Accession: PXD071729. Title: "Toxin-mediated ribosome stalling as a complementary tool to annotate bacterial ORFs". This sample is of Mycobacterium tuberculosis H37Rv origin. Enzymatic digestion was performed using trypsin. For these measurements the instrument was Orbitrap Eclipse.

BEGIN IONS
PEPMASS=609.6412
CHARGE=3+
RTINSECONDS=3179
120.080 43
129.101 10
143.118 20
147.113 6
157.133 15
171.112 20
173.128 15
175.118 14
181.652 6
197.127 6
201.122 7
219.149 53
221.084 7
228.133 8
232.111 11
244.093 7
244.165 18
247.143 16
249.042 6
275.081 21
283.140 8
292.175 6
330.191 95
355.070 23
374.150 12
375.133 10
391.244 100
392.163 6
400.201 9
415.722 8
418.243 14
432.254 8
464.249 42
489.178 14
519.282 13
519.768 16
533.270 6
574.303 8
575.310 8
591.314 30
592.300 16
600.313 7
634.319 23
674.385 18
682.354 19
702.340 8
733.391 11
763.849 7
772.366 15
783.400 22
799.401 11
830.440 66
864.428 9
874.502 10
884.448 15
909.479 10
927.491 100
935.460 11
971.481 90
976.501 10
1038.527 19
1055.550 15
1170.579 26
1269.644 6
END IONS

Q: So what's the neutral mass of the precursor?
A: With 1.00728 as the proton mass, (m/z − 1.00728) × 3 = 1825.902 Da.

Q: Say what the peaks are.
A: 129.101 = y1-H2O+, 143.118 = a2+, 147.113 = y1+, 171.112 = b2+, 374.150 = int. NC[+57.0215]V, 375.133 = int. C[+57.0215]VD, 415.722 = y7++, 418.243 = y3+, 464.249 = y8++, 489.178 = int. NC[+57.0215]VD, 519.768 = y9-NH3++, 533.270 = y4+, 634.319 = y5+, 733.391 = y6+, 763.849 = y13-NH3++, 772.366 = b7+, 783.400 = b14++, 830.440 = y7+, 864.428 = y15++, 909.479 = y8-H2O+, 927.491 = y8+, 1038.527 = y9-NH3+, 1055.550 = y9+, 1170.579 = y10+, 1269.644 = y11+

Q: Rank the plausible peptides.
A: VAINC[+57.0215]VDQPPVTDRDK, very strong

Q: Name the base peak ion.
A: m/z 927.491 is assigned as y8+, that is, the last 8 residues (PPVTDRDK), charge 1+.